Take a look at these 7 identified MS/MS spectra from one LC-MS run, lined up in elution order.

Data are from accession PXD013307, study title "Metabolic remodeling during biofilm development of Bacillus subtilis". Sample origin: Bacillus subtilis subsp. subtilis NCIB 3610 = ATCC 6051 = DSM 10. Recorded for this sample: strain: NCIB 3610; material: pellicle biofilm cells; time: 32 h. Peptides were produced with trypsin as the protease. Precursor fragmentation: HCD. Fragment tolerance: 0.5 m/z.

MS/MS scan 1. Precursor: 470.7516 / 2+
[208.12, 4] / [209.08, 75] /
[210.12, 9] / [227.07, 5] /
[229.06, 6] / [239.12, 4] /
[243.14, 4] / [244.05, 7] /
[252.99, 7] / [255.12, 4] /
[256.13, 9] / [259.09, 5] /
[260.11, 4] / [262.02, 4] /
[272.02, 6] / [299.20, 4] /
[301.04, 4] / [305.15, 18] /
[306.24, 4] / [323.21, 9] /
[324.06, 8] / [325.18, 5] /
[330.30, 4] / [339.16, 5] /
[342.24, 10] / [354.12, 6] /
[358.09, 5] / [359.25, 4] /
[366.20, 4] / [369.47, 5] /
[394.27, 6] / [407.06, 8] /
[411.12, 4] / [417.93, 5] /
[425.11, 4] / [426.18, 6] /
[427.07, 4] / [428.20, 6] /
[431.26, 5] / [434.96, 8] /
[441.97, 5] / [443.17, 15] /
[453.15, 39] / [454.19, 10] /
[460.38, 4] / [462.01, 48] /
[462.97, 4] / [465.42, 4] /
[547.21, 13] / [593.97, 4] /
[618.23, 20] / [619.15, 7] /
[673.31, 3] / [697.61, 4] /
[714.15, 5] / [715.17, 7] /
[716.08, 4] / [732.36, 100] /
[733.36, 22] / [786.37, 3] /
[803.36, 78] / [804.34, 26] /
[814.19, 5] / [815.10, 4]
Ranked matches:
#1 HANASLTAR | 0.99
Precursor error: +0.0 ppm; From protein: Polyketide synthase PksJ (pksJ, P40806); Species: Bacillus subtilis; Order not shown by the fragments: S5-R9
Peak labels:
209.08	b2
229.06	y2-NH3
305.15	b3-H2O
323.21	b3
443.17	y4-NH3
453.15	a5
462.01	parent-H2O^2
547.21	y5
618.23	y6
619.15	y6+i
732.36	y7
733.36	y7+i
786.37	y8-NH3
803.36	y8
804.34	y8+i

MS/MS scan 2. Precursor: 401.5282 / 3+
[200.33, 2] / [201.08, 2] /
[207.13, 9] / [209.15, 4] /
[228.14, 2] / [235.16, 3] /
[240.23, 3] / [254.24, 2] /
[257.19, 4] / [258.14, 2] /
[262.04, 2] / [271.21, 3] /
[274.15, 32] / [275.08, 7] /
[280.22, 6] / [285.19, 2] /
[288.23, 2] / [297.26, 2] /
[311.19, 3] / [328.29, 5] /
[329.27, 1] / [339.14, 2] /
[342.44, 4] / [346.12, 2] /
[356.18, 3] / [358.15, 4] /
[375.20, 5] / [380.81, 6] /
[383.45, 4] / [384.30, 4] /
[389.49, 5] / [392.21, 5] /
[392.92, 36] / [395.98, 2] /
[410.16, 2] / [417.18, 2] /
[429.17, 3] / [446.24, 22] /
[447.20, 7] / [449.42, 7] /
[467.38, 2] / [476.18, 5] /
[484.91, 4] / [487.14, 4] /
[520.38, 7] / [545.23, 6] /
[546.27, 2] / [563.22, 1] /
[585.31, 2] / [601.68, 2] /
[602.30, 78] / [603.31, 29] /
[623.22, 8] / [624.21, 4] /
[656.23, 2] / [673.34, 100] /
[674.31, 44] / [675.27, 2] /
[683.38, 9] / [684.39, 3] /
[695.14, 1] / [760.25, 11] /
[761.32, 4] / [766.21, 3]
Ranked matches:
#1 YAAHHFSDVR | 0.90
Precursor error: -0.1 ppm; From protein: Uncharacterized methyltransferase YcgJ (ycgJ, O31474); Species: Bacillus subtilis; Order not shown by the fragments: A3-H4, S7-D8, V9-R10
Peak labels:
207.13	a2
235.16	b2
274.15	y2
380.81	y6^2
476.18	y4
520.38	y9^2
623.22	y5
624.21	y5+i
760.25	y6
761.32	y6+i

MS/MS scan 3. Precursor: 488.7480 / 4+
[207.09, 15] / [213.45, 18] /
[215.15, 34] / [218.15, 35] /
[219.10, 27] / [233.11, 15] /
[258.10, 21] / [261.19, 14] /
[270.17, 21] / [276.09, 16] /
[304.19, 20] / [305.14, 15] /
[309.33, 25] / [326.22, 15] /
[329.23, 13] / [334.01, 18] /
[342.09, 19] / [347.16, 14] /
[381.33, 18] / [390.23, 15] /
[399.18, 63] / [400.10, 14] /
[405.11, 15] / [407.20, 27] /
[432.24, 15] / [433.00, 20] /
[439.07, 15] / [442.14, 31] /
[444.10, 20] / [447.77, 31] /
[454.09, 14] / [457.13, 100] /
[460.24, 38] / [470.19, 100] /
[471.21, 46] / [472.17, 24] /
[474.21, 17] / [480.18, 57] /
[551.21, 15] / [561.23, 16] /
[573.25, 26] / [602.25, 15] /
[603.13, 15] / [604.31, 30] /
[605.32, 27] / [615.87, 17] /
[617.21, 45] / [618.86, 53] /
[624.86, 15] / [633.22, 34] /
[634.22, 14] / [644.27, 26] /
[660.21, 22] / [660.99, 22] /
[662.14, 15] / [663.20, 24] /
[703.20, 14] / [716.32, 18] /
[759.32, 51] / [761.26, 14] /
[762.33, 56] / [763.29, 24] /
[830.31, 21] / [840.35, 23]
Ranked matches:
#1 RLEAYAEEHHVPIMEK | 0.99
Precursor error: +0.4 ppm; From protein: tRNA 5-hydroxyuridine methyltransferase (trmR, O32036); Species: Bacillus subtilis; Order not shown by the fragments: R1-L2, E7-H10, P12-I13, E15-K16
Peak labels:
258.10	y2-H2O
270.17	b2
276.09	y2
399.18	b3
400.10	b3+i
407.20	y3
470.19	b4
617.21	y5
618.86	b10^2
624.86	y10^2
633.22	b5
634.22	b5+i
716.32	y6

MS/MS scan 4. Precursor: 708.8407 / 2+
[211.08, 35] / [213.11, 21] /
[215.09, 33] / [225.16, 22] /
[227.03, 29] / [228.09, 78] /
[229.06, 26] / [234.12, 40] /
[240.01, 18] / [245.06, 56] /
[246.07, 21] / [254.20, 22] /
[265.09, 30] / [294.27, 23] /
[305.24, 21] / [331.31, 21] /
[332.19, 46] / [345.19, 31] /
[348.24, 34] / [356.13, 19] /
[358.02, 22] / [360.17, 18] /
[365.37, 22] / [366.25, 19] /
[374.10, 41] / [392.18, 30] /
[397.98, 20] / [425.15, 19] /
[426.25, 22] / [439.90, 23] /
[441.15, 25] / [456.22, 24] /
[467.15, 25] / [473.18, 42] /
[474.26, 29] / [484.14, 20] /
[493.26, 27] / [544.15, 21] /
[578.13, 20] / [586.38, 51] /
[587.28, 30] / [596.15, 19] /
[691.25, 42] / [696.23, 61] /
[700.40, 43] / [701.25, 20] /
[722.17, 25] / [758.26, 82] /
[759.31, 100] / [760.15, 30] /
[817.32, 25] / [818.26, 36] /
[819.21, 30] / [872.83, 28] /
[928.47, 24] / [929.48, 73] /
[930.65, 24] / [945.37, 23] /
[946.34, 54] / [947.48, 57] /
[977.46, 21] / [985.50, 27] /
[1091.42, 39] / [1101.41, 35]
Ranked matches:
#1 DSNGDGIGDIQGIR | 0.90
Precursor error: +1.9 ppm; From protein: Probable oligo-1,6-glucosidase 3 (yugT, O05242); Species: Bacillus subtilis; Order not shown by the fragments: D1-G4, G6-I7, G8-D9, G12-R14
Peak labels:
345.19	y3
356.13	b4-H2O
374.10	b4
456.22	y4-NH3
473.18	y4
586.38	y5
758.26	y7
928.47	y9

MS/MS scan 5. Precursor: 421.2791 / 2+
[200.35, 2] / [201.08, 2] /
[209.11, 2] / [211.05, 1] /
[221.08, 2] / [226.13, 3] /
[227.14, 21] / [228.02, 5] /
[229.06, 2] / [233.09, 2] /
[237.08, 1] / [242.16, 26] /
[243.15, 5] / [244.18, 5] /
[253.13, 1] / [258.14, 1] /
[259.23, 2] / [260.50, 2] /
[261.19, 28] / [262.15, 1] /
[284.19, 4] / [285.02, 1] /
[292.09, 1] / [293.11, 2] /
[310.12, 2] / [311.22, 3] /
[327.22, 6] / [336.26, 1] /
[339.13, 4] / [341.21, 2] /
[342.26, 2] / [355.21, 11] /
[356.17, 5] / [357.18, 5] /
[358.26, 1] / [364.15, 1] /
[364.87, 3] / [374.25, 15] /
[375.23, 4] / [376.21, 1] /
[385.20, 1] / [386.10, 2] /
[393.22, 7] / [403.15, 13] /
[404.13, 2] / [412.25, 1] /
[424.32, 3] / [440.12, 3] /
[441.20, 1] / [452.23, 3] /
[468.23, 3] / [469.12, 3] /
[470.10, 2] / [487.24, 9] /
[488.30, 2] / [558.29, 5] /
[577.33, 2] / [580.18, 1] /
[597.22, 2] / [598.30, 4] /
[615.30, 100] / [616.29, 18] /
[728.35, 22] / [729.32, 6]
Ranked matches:
#1 LLGALLNK | 0.99
Precursor error: +0.4 ppm; From protein: Putative tyrosine-protein kinase YveL (yveL, P71051); Species: Bacillus subtilis; Order not shown by the fragments: N7-K8
Peak labels:
209.11	b2-H2O
227.14	b2
261.19	y2
284.19	b3
327.22	a4
355.21	b4
357.18	y3-NH3
358.26	y3-NH3+i
374.25	y3
375.23	y3+i
468.23	b5
487.24	y4
488.30	y4+i
558.29	y5
598.30	y6-NH3
615.30	y6
616.29	y6+i
728.35	y7
729.32	y7+i

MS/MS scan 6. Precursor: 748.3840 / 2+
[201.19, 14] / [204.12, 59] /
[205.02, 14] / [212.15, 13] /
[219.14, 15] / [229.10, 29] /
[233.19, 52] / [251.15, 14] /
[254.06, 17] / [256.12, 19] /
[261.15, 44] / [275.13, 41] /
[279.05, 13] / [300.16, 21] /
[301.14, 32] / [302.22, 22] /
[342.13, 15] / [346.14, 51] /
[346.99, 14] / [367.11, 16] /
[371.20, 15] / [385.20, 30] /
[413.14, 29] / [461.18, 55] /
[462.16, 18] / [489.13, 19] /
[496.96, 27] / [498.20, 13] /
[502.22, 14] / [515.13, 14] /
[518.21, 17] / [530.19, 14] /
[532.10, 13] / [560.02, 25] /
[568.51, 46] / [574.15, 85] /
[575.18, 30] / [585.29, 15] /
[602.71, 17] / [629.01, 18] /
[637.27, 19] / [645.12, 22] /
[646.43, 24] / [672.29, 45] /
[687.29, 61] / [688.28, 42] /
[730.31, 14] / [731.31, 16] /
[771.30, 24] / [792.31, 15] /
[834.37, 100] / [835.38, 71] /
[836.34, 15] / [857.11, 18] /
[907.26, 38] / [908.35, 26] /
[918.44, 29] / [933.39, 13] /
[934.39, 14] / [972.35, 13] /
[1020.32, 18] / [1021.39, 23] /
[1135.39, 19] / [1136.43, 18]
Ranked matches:
#1 EMLGM[+15.9949]FVSSLPIR | 0.99
Precursor error: -2.7 ppm; From protein: Plipastatin synthase subunit A (ppsA, P39845); Species: Bacillus subtilis; Order not shown by the fragments: E1-M2, L3-M5, S9-L10, P11-R13
Peak labels:
261.15	b2
346.14	a3
367.11	y3-H2O
385.20	y3
413.14	b4-H2O
585.29	y5
672.29	y6
771.30	y7
918.44	y8

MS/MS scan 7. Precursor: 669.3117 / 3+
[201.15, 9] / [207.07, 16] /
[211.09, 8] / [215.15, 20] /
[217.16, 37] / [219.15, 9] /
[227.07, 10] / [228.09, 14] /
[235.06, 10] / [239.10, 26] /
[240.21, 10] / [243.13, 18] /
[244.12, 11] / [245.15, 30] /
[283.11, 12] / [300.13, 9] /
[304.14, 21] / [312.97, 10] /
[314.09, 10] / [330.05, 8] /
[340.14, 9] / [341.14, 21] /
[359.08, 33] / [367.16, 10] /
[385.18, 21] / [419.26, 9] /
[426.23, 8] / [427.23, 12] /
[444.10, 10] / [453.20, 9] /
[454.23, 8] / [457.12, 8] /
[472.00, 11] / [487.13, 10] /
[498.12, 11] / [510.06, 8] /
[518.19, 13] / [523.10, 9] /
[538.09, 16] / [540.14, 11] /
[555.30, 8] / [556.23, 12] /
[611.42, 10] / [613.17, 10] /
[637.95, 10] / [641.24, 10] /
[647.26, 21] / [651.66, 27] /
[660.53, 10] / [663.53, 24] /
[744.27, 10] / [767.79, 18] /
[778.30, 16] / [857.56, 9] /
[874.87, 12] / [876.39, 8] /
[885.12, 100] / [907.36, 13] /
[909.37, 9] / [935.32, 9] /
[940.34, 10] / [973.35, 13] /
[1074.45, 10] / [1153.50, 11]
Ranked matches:
#1 DENLIEAFTNDMDIHTK | 0.99
Precursor error: +1.7 ppm; From protein: DNA polymerase I (polA, O34996); Species: Bacillus subtilis; Order not shown by the fragments: D1-E2, I5-E6, N10-D11, H15-K17
Peak labels:
217.16	a2
227.07	b2-H2O
245.15	b2
341.14	b3-H2O
359.08	b3
367.16	y3-H2O
385.18	y3
472.00	b4
487.13	y8^2
498.12	y4
538.09	y9^2
611.42	y10^2
613.17	y5
647.26	y11^2
663.53	parent-H2O^3
744.27	y6
767.79	y13^2
973.35	y8
1074.45	y9